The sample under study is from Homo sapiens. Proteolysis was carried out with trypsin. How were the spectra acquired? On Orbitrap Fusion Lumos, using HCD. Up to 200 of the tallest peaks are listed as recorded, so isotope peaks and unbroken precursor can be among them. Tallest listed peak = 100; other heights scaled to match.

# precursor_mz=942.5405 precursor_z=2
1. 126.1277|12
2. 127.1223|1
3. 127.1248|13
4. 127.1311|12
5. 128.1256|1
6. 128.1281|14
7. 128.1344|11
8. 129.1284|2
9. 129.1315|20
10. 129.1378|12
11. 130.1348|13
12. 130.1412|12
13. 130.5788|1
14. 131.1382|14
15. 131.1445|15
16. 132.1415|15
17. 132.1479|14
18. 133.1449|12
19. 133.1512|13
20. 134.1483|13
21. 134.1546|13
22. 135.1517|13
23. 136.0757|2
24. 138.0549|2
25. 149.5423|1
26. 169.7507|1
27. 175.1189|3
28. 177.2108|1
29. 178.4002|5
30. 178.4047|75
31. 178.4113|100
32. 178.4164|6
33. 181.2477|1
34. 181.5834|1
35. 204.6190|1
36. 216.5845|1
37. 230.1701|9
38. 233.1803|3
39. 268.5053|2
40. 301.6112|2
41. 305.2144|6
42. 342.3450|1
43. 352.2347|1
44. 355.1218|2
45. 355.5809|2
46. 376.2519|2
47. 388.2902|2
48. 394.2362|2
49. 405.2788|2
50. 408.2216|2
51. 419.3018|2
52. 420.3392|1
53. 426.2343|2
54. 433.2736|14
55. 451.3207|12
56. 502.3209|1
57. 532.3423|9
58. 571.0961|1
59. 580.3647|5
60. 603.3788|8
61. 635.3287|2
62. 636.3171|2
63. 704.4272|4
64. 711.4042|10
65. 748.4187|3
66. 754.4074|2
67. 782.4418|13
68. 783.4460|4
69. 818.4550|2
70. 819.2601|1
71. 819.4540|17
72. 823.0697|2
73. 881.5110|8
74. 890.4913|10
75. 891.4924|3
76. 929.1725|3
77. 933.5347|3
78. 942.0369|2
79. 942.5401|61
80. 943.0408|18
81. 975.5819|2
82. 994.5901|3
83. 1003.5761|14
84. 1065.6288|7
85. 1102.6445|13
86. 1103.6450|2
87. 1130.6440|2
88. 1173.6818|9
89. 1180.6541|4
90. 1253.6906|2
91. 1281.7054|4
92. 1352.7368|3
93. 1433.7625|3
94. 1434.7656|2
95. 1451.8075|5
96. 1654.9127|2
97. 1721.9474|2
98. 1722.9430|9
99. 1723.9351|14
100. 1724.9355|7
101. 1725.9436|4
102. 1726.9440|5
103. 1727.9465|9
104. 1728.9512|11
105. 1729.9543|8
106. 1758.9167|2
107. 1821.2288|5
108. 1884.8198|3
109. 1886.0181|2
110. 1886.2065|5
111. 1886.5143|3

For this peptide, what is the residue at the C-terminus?
K, lysine.

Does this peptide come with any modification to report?
Yes, list a TMTpro tag on the N-terminus and a TMTpro tag on K12.

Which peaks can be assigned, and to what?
{"451.3207": "y1", "580.3647": "y2", "711.4042": "y3", "782.4418": "y4", "881.5110": "y5", "994.5901": "y6", "1065.6288": "y7", "1180.6541": "y8", "1281.7054": "y9", "1352.7368": "y10", "1451.8075": "y11", "433.2736": "b1", "532.3423": "b2", "603.3788": "b3", "704.4272": "b4", "819.4540": "b5", "890.4913": "b6", "1003.5761": "b7", "1102.6445": "b8", "1173.6818": "b9", "1433.7625": "b11", "405.2788": "a1", "975.5819": "a7", "933.5347": "p-H2O++", "942.5401": "p++", "305.2144": "cleaved tag", "126.1277": "tag reporter", "127.1223": "tag reporter", "127.1248": "tag reporter", "127.1311": "tag reporter", "128.1256": "tag reporter", "128.1281": "tag reporter", "128.1344": "tag reporter", "129.1284": "tag reporter", "129.1315": "tag reporter", "129.1378": "tag reporter", "130.1348": "tag reporter", "130.1412": "tag reporter", "131.1382": "tag reporter", "131.1445": "tag reporter", "132.1415": "tag reporter", "132.1479": "tag reporter", "133.1449": "tag reporter", "133.1512": "tag reporter", "134.1483": "tag reporter", "134.1546": "tag reporter", "135.1517": "tag reporter", "783.4460": "y4 M+1", "891.4924": "b6 M+1", "943.0408": "p++ M+1", "1103.6450": "b8 M+1", "1434.7656": "b11 M+1"}

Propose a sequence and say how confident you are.
(tmtpro)-QVATDALVAMEK(tmtpro)
Estimated confidence: firm, 99%